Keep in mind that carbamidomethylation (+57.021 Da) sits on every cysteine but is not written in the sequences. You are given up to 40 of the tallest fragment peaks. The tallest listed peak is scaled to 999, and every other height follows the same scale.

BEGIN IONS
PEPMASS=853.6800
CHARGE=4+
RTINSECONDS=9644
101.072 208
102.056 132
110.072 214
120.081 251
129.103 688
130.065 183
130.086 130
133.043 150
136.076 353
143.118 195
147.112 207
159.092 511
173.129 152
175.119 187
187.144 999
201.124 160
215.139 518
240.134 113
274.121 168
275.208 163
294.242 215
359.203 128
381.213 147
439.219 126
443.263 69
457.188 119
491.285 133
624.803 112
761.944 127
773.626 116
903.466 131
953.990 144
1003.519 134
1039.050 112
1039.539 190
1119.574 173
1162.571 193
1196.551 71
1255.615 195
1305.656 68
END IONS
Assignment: TILCN[+0.9840]SLVWSCAVTGRPGLTYQEALESEKK
Reliability: moderate
Other contenders: TILCNSLVWSCAVTGRPGLTYQEALESEKK as its M+1 isotope (very low)
The 1 Da shift has two readings: isotope or deamidation.
Organism: Homo sapiens; Measured neutral mass: 3410.691 Da
What each peak is, taking the likeliest candidate: immonium Q at 101.072, immonium E at 102.056, y1-H2O at 129.103, y1-NH3 at 130.086, immonium C(cam) at 133.043, immonium Y at 136.076, y1 at 147.112, immonium W at 159.092, int SL-CO at 173.129, a2 at 187.144, int SL at 201.124, b2 at 215.139, int LC at 274.121, y2 at 275.208, y4 at 491.285, y16^2 at 903.466, y17^2 at 953.990, y18^2 at 1003.519, y19^2 at 1039.050, y21^2 at 1162.571, y22^2 at 1255.615

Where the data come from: Organism: Homo sapiens. Sample conditions: material: peripheral blood mononuclear cells; treatment: inflammatory stimulation plus dexamethasone; extract: nuclear proteins; method: Q Exactive LC-MS/MS. Proteins were subjected to digestion with trypsin. These are HCD spectra.